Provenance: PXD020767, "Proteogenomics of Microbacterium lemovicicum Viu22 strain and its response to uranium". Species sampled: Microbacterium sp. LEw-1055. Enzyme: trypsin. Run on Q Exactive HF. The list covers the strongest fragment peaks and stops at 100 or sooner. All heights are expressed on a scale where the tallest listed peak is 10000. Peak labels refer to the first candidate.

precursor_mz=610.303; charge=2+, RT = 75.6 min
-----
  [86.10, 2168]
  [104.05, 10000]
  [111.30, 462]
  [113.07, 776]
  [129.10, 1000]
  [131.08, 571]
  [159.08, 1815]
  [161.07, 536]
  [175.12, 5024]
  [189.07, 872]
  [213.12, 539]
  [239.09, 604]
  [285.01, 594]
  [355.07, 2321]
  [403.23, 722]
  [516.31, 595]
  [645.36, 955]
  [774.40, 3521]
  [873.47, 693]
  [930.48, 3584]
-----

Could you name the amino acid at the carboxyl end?
R, arginine.

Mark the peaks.
104.05: imm M
175.12: y1
930.48: y8
774.40: y6
86.10: imm L/I
159.08: b2
645.36: y5
189.07: internal-GM
403.23: y3
873.47: y7
516.31: y4
131.08: a2
161.07: internal-GM-CO

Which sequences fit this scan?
{"TGMGVEELLDR": "99%"}

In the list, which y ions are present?
y1, y3, y4, y5, y6, y7 and y8.

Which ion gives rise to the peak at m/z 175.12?
m/z 175.12 is due to y1, that is, the last residue (R), charge 1+.

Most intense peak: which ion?
The signal at m/z 104.05 corresponds to imm M, namely the immonium ion of methionine.

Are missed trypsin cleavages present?
No missed cleavages.